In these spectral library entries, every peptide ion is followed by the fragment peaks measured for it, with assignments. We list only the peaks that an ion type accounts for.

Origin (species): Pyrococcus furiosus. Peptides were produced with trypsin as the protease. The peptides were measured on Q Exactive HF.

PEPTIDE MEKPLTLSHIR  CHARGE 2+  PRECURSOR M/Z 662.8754
[110.072,3] <Imm-H> / [175.120,10] <y1> / [261.091,3] <b2> / [312.193,4] <internal PLT>
[425.265,3] <y3> / [459.778,4] <y8-H2O^2+> / [468.784,4] <y8^2+> / [512.295,7] <y4>
[532.837,12] <y9^2+> / [625.379,10] <y5> / [726.425,15] <y6> / [839.513,7] <y7>
[936.561,100] <y8>
Confidence: confident

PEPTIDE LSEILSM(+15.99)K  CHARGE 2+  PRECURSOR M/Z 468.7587
[129.102,38] <y1-H2O> / [130.087,30] <y1-NH3> / [173.129,100] <a2> / [183.113,50] <b2-H2O>
[201.124,33] <b2> / [294.148,41] <y2> / [312.155,63] <b3-H2O> / [317.184,28] <y3-CH4SO>
[381.181,81] <y3> / [494.267,39] <y4> / [607.346,31] <y5> / [736.378,31] <y6>
Confidence: confident